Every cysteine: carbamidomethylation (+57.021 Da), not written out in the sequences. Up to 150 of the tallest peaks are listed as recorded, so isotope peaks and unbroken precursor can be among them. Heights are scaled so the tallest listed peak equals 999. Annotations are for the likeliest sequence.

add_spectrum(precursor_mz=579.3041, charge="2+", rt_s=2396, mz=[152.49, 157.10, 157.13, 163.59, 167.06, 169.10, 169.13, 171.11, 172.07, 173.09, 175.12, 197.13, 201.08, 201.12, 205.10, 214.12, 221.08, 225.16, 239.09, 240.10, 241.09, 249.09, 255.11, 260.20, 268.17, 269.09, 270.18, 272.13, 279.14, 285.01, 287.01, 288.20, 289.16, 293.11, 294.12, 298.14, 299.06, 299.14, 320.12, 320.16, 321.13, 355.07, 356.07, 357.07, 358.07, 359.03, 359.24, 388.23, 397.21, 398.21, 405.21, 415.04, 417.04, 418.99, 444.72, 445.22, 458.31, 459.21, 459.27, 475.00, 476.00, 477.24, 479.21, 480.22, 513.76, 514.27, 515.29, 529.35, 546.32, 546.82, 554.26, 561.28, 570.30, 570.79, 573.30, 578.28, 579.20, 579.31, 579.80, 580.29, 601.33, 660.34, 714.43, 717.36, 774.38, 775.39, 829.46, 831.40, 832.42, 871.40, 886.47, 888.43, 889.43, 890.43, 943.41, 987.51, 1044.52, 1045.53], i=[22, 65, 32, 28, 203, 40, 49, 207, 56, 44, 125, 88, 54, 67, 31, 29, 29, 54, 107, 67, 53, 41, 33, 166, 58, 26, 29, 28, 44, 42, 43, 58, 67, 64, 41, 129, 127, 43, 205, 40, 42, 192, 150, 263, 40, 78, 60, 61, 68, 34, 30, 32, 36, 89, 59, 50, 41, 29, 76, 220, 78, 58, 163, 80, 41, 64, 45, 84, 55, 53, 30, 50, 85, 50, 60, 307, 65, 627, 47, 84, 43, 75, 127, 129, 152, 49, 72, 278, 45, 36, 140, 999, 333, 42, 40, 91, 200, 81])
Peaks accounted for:
mz,ion
175.12,y1
289.16,y2
388.23,y3
459.27,y4
573.30,y5
660.34,y6
717.36,y7
774.38,y8
831.40,y9
888.43,y10
444.72,y10^2+
987.51,y11
1044.52,y12
171.11,b2
270.18,b3
272.13,y2-NH3
871.40,y10-NH3
513.76,y12-H2O^2+
570.30,p-H2O^2+
570.79,p-NH3^2+
172.07,internal-GGG
214.12,internal-GVG
445.22,y10^2+ isotope
775.39,y8 isotope
889.43,y10 isotope
890.43,y10 2nd isotope
1045.53,y12 isotope
Match: IGVGGGGSNAVNR, near certain
Modified residues: none
Mass error: -1.1 ppm
Matched intensity: 37%
Protein: Cell division protein FtsZ (ftsZ, O66809)
Organism: Aquifex aeolicus
Termini: one end was not made by the enzyme
Residues whose order the peaks leave open: none

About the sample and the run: Organism of origin: Aquifex aeolicus. Recorded for this sample: strain: VF5; material: cells; medium: SME mineral medium with thiosulfate under H2/CO2; time: late exponential phase; extract: total protein extract (5% SDS), S-Trap digestion. Proteolysis was carried out with trypsin. Tandem mass spectra were obtained on Q Exactive by means of HCD fragmentation.